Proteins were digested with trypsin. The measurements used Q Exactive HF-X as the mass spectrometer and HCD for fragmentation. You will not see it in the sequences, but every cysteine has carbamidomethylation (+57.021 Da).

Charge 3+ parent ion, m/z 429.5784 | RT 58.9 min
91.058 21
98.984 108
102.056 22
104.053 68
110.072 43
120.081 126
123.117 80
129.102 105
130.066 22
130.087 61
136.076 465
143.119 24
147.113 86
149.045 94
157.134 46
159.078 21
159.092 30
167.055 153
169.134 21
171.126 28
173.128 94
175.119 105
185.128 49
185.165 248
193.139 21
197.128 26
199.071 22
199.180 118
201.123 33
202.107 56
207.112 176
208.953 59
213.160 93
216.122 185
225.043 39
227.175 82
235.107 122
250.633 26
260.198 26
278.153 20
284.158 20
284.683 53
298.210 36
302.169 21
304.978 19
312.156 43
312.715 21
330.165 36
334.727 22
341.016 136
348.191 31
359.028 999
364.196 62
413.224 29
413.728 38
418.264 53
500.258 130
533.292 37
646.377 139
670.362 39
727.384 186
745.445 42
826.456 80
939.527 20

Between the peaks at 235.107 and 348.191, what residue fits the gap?
The gap is 113.084, which matches leucine or isoleucine (L/I), residue mass 113.084.

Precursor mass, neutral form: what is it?
The expression (m/z − 1.00728) × 3 evaluates to 1285.713 Da.

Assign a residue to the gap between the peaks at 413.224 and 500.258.
The gap is 87.034, which matches serine (S), residue mass 87.032.

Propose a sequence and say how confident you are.
1. YALLVGGISTHR, probability 0.99

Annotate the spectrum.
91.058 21 n/a
98.984 108 n/a
102.056 22 n/a
104.053 68 n/a
110.072 43 immonium H
120.081 126 n/a
123.117 80 n/a
129.102 105 n/a
130.066 22 n/a
130.087 61 n/a
136.076 465 immonium Y
143.119 24 n/a
147.113 86 n/a
149.045 94 n/a
157.134 46 n/a
159.078 21 n/a
159.092 30 n/a
167.055 153 n/a
169.134 21 n/a
171.126 28 n/a
173.128 94 n/a
175.119 105 y(1)
185.128 49 n/a
185.165 248 n/a
193.139 21 n/a
197.128 26 n/a
199.071 22 n/a
199.180 118 n/a
201.123 33 n/a
202.107 56 n/a
207.112 176 y(3)++
208.953 59 n/a
213.160 93 n/a
216.122 185 n/a
225.043 39 n/a
227.175 82 n/a
235.107 122 b(2)
250.633 26 y(4)++
260.198 26 n/a
278.153 20 n/a
284.158 20 IST-H2O internal
284.683 53 n/a
298.210 36 ALL internal
302.169 21 IST internal
304.978 19 n/a
312.156 43 n/a
312.715 21 n/a
330.165 36 n/a
334.727 22 n/a
341.016 136 n/a
348.191 31 b(3)
359.028 999 n/a
364.196 62 y(7)++
413.224 29 y(3)
413.728 38 y(8)++
418.264 53 n/a
500.258 130 y(4)
533.292 37 n/a
646.377 139 n/a
670.362 39 y(6)
727.384 186 y(7)
745.445 42 n/a
826.456 80 y(8)
939.527 20 y(9)